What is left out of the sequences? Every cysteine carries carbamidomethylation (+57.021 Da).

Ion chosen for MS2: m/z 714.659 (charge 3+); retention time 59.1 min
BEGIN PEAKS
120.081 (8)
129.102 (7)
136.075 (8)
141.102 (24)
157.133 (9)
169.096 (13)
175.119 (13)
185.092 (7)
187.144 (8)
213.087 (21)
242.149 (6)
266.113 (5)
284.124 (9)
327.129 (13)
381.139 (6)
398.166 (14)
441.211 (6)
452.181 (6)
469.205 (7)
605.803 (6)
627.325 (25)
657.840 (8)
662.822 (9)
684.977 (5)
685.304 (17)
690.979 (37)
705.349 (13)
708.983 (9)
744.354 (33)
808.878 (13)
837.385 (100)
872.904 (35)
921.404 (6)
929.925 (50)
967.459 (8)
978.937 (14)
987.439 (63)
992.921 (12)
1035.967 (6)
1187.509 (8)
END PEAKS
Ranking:
1. APDNAGEYNSRPQDTGFFR, probability 99%
Modified residues: none | Theoretical neutral mass: 2140.9562 Da | Matched intensity: 84% | Backbone bonds with an ion: 12 of 18
Labelled peaks: 175.119 = y1, 627.325 = y5, 967.459 = y8, 605.803 = y10 2+, 662.822 = y11 2+, 744.354 = y12 2+, 808.878 = y13 2+, 837.385 = y14 2+, 872.904 = y15 2+, 929.925 = y16 2+, 987.439 = y17 2+, 1035.967 = y18 2+, 690.979 = y18 3+, 169.096 = b2, 284.124 = b3, 398.166 = b4, 469.205 = b5, 921.404 = y16-NH3 2+, 266.113 = b3-H2O, 381.139 = b4-NH3, 452.181 = b5-NH3, 141.102 = a2, 441.211 = a5, 708.983 = parent-NH3 3+, 185.092 = int. PD-CO, 213.087 = int. PD, 327.129 = int. PDN, 120.081 = imm(F), 136.075 = imm(Y)

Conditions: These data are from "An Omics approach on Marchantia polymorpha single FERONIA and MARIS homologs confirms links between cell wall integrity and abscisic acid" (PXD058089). The sample was taken from Marchantia polymorpha. Experimental condition: run type: fraction series; material: thallus with rhizoids; pooled conditions: Tak-1, Tak-2, Mpfer-1, Mpmri-1; extract: strong cation exchange fractionation; fraction: SCX fraction 7. Peptides were generated by digestion with trypsin. The spectra come from Q Exactive Plus, and fragmentation was by HCD.